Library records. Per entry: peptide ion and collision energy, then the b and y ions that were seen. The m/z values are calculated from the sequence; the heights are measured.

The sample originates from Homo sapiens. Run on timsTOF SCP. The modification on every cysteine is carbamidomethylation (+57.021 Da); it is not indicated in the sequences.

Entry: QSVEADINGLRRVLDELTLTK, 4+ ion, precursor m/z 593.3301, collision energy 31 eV
462.292 17 y(4)
575.376 28 y(5)
592.307 100 b(11)++
704.419 48 y(6)
898.469 32 b(16)++
1028.573 4 y(18)++

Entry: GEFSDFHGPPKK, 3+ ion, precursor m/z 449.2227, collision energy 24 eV
334.140 85 b(3)
405.735 86 y(7)++
469.313 57 y(4)
506.764 59 y(9)++
526.335 71 y(5)
580.298 100 y(10)++
644.820 14 y(11)++
663.394 37 y(6)

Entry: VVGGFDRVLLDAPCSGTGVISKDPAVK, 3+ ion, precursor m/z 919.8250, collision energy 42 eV
199.144 90 b(2)
414.271 99 y(4)
529.298 82 y(5)
586.327 97 b(11)++
657.393 67 y(6)
744.425 72 y(7)
758.395 80 y(15)++
793.903 100 b(15)++
793.914 69 y(16)++
872.938 79 b(17)++
907.969 76 y(18)++
943.536 53 b(9)
1007.525 88 b(20)++
1013.599 68 y(10)
1056.620 65 b(10)
1171.668 40 y(12)
1172.602 89 b(23)++
1242.684 50 b(12)
1258.700 48 y(13)

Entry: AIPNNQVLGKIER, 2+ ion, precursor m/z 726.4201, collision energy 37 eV
417.246 48 y(3)
602.362 100 y(5)
638.326 37 b(6)
715.446 42 y(6)
814.515 60 y(7)
850.478 63 b(8)
942.573 48 y(8)
1056.616 95 y(9)

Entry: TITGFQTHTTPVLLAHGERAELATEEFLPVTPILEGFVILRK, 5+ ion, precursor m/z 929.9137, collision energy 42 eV
529.382 59 y(4)
628.450 70 y(5)
642.906 100 y(11)++
775.519 47 y(6)
791.490 79 y(14)++
832.540 69 y(7)
961.583 75 y(8)
1074.667 29 y(9)
1088.537 8 b(10)

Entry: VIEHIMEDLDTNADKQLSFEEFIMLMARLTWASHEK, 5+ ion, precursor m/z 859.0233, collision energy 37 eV
276.155 88 y(2)
413.214 50 y(3)
484.231 74 b(8)++
500.246 51 y(4)
648.811 83 b(11)++
665.340 54 y(11)++
721.882 100 y(12)++
757.363 66 y(6)
787.403 52 y(13)++
843.945 26 y(14)++
862.912 13 b(15)++
926.941 71 b(16)++
982.000 39 y(16)++
1100.533 43 b(19)++

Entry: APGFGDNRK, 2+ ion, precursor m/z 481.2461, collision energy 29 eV
373.187 44 b(4)
417.257 69 y(3)
532.284 23 y(4)
545.235 11 b(6)
589.305 78 y(5)
659.278 22 b(7)
736.374 35 y(6)
793.395 100 y(7)
815.379 19 b(8)
890.448 23 y(8)

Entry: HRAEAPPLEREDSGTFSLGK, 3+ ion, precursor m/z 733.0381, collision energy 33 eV
494.247 67 b(4)
565.284 61 b(5)
701.347 79 b(12)++
796.420 55 y(8)
872.474 33 b(8)
940.948 62 b(17)++
952.473 35 y(18)++
997.490 100 b(18)++
1026.001 60 b(19)++
1040.490 18 y(10)

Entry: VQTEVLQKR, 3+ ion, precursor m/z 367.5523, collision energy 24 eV
303.214 39 y(2)
322.216 65 y(5)++
386.737 63 y(6)++
431.272 51 y(3)
458.225 32 b(4)
544.357 100 y(4)
643.425 73 y(5)
772.468 40 y(6)
873.515 33 y(7)

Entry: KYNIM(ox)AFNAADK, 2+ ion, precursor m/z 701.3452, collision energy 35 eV
333.177 60 y(3)
404.214 42 y(4)
518.257 8 y(5)
519.293 100 b(4)
665.325 48 y(6)
666.328 53 b(5)
736.362 66 y(7)
737.365 16 b(6)
883.398 48 y(8)
1110.525 47 y(10)
1140.551 43 b(10)
1255.578 43 b(11)